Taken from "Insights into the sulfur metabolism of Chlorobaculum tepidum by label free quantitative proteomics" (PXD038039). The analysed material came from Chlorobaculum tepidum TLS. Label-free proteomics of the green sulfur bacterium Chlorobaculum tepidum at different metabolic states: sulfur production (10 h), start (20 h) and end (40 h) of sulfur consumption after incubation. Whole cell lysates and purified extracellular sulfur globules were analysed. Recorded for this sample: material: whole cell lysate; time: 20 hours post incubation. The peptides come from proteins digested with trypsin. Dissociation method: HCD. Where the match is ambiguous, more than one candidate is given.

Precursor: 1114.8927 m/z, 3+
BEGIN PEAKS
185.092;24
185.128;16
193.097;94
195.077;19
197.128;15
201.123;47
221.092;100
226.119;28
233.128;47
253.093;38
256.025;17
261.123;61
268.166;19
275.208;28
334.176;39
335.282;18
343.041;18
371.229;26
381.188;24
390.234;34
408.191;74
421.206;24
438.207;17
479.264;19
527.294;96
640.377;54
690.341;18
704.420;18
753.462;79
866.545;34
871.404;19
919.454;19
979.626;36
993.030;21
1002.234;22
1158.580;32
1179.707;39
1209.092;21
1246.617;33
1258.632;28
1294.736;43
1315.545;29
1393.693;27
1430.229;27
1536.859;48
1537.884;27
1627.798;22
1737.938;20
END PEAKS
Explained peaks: 185.092 -> SP internal, 185.128 -> AL internal, 193.097 -> a_2, 201.123 -> LS internal, 221.092 -> b_2, 233.128 -> PY-CO internal, 253.093 -> HD internal, 261.123 -> PY internal, 275.208 -> y_2, 334.176 -> b_3, 381.188 -> HDK internal, 390.234 -> y_3, 408.191 -> PYF internal, 421.206 -> b_4, 479.264 -> LIHD internal, 527.294 -> y_4, 640.377 -> y_5, 704.420 -> y_12^2+, 753.462 -> y_6, 866.545 -> y_7, 979.626 -> y_8, 1179.707 -> y_10, 1294.736 -> y_11, 1536.859 -> y_13
First choice: GYLSPYFVTNSETM[Oxidation]EAELDEALILIHDKK [strong, 90%]
Formula: C150H232N34O50S; Explained intensity: 67%; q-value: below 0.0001; Protein match: Chaperonin GroEL (groEL, Q8KF02); Neutral mass: 3341.656 Da